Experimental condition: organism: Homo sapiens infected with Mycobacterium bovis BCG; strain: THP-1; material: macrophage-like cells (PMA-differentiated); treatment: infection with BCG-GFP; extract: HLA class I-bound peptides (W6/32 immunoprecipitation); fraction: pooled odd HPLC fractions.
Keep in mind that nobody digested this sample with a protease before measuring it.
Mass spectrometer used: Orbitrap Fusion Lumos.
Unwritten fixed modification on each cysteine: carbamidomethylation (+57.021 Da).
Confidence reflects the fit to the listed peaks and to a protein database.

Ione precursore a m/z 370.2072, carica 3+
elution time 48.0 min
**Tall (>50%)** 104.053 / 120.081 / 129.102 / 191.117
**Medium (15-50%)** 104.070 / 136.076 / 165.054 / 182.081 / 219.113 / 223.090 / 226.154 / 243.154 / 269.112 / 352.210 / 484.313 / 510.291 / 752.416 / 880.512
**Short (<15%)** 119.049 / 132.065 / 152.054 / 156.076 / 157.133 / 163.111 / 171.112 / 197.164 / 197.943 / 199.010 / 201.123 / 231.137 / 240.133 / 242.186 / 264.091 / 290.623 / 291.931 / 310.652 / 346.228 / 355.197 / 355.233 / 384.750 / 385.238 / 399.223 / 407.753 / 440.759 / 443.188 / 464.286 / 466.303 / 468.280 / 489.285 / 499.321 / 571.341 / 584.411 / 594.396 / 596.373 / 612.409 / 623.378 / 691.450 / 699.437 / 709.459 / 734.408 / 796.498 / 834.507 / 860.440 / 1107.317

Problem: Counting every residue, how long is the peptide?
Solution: Length: 9 residues.

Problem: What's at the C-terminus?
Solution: Y = tyrosine.

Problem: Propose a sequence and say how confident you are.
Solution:
1. MPKELKLSY: 0.99

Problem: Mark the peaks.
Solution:
m/z 104.053: imm(M)
m/z 136.076: imm(Y)
m/z 182.081: y1
m/z 269.112: y2
m/z 355.197: int. PKE
m/z 440.759: y7²⁺
m/z 468.280: int. PKEL
m/z 484.313: int. ELKL
m/z 489.285: y8²⁺
m/z 499.321: int. KELK
m/z 510.291: y4
m/z 596.373: int. PKELK
m/z 623.378: y5
m/z 709.459: int. PKELKL
m/z 734.408: y6-H2O
m/z 752.416: y6
m/z 880.512: y7

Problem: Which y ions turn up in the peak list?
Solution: y1, y2, y4, y5, y6, y7 and y8.